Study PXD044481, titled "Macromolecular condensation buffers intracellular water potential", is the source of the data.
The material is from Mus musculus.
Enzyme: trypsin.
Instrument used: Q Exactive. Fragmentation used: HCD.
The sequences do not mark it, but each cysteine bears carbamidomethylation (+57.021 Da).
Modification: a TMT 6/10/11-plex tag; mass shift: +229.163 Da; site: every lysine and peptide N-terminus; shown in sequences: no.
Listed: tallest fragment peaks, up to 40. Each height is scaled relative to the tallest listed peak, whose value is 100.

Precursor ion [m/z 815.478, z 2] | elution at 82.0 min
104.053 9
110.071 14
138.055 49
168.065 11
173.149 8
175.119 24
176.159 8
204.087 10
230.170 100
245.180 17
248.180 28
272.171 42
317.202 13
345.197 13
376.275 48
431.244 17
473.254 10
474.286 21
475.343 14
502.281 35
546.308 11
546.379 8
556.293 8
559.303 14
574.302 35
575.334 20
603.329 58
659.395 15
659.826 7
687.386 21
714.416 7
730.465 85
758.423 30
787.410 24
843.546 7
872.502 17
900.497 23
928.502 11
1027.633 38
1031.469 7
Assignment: SNATPSIPSAVK (prob. 99%)
Mods: only the fixed ones; Bonds covered: 9 of 11; Organism: Mus musculus; Neutral mass: 1628.941 Da
Marked peaks:
* 230.170 = whole tag
* 317.202 = b1
* 376.275 = y1
* 431.244 = b2
* 474.286 = a3
* 475.343 = y2
* 502.281 = b3
* 546.379 = y3
* 575.334 = a4
* 603.329 = b4
* 730.465 = y5
* 787.410 = b6
* 843.546 = y6
* 872.502 = a7
* 900.497 = b7
* 1027.633 = y8